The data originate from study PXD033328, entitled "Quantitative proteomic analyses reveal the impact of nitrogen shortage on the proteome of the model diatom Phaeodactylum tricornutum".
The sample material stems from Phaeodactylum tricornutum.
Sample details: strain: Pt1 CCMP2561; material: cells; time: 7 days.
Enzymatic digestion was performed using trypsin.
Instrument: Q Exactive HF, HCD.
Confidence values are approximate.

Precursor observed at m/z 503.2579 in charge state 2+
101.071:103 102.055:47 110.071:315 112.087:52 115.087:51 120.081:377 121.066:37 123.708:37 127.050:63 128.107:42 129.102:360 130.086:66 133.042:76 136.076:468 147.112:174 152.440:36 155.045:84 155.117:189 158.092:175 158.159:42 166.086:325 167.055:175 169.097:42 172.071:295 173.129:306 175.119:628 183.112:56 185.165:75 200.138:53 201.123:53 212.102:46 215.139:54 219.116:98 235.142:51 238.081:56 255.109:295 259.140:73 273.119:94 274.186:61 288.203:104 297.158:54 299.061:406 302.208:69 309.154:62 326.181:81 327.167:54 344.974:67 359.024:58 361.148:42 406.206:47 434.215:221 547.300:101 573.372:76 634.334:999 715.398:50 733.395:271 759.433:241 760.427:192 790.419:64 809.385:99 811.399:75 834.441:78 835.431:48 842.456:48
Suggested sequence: GNTVSLC(+57.02)VR
Posterior probability: 90%
Competing matches: none close
Modifications: carbamidomethylation on C7; Error: -6.0 ppm; Share of listed intensity explained: 38%; Bond coverage: 7 of 8; Taxon: Phaeodactylum tricornutum; Order not fixed by the main ion series: G1-N2
Matched peaks: 634.334 is y5 | 175.119 is y1 | 172.071 is b2 | 255.109 is b3-H2O | 733.395 is y6 | 434.215 is y3 | 158.092 is y1-NH3 | 547.300 is y4 | 273.119 is b3 | 155.045 is b2-NH3 | 834.441 is y7 | 133.042 is immonium C(cam) | 309.154 is y5-NH3^2 | 274.186 is y2 | 112.087 is immonium R-NH3 | 715.398 is y6-H2O